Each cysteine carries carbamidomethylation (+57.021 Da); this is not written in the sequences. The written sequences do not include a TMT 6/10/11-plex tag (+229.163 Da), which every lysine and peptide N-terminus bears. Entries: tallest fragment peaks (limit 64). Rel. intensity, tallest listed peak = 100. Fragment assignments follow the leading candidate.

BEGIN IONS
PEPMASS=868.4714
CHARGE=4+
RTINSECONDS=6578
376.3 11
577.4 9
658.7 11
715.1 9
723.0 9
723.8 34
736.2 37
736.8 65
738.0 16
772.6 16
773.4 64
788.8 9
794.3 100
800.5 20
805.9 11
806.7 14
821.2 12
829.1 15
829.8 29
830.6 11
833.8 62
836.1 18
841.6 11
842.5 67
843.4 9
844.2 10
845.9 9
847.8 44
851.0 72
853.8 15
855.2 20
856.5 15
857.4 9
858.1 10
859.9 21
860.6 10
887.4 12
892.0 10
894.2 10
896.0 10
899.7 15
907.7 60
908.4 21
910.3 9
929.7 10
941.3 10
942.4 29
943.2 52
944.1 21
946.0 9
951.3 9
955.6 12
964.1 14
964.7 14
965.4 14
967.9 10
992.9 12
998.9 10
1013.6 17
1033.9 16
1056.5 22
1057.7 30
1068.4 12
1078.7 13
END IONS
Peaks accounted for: y11++ = 794.3, y12++ = 851.0, y13++ = 907.7, b13++ = 943.2, b5 = 942.4, b6 = 1056.5, y15++ = 1013.6, y14++ = 964.1, y1 = 376.3
Top hit: EYQEYNPYEVLNLDPGATVAEIKK
Reliability: probable
Could also be: -
Calculated monoisotopic mass: 3469.8589 Da; Mass error: -0.7 ppm; Share of listed intensity explained: 27%; Protein match: Translocation protein SEC63 homolog (Sec63, Q8VHE0); Protein positions: 99-122; Taxon: Mus musculus; Observed mass: 3469.856 Da; Residues the ladder does not order: E1-Y5, P7-E9, D14-K23

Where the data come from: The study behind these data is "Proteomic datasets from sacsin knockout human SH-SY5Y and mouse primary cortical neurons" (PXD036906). Sample: Mus musculus. Digestion was done with trypsin. Fragmentation type: CID. MS2 resolution: low (0.5 m/z tolerance).